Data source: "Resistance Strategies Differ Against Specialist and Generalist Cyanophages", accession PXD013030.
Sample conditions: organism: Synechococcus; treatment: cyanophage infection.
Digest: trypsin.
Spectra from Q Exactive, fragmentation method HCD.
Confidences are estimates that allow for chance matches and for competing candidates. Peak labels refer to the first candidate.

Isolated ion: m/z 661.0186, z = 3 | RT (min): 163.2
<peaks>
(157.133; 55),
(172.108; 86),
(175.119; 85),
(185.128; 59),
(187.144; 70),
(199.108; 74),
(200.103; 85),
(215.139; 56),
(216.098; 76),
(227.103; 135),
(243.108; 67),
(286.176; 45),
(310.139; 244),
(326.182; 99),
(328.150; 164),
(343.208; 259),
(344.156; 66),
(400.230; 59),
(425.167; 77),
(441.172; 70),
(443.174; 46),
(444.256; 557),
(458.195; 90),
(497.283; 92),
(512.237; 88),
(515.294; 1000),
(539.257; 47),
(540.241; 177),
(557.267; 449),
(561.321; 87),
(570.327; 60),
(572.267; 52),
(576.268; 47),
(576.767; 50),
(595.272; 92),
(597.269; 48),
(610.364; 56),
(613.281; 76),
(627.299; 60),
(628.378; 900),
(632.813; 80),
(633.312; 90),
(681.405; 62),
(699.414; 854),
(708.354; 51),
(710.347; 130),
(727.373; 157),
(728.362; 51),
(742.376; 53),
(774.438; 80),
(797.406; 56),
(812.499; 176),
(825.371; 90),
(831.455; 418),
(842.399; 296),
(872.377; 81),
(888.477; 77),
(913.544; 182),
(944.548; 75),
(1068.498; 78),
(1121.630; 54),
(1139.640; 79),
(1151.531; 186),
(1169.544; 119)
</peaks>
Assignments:
mz,ion
175.12,y1 +R
343.21,y3 +PA
172.11,y3++
444.26,y4 +T
515.29,y5 +A
628.38,y6 +L
699.41,y7 +A
812.50,y8 +L
913.54,y9 +T
1139.64,y11 +PE
570.33,y11++
216.10,b2 +TN
344.16,b3 +Q
458.20,b4 +N
557.27,b5 +V
727.37,b7 +GL
842.40,b8 +D
1068.50,b10 +PE
1169.54,b11 +T
326.18,y3-NH3
497.28,y5-H2O
610.36,y6-H2O
681.41,y7-H2O
1121.63,y11-H2O
561.32,y11-H2O++
441.17,b4-NH3
539.26,b5-H2O
540.24,b5-NH3
710.35,b7-NH3
825.37,b8-NH3
1151.53,b11-H2O
157.13,int(LA-CO)
185.13,int(LA)
187.14,int(TL-CO)
199.11,int(TP)
215.14,int(TL)
227.10,int(PE)
243.11,int(NQ)
286.18,int(TLA)
310.14,int(PET-H2O)
328.15,int(PET)
443.17,int(DPET)
Suggested sequence: TNQNVGLDPETLALATPAR 99%
Chemical formula: C84H141N25O30
Calculated mass: 1980.0276 Da
Bond coverage: 14 of 18
Observed mass: 1980.034 Da
Order not fixed by the main ion series: T1-N2, G6-L7, P9-E10, P17-A18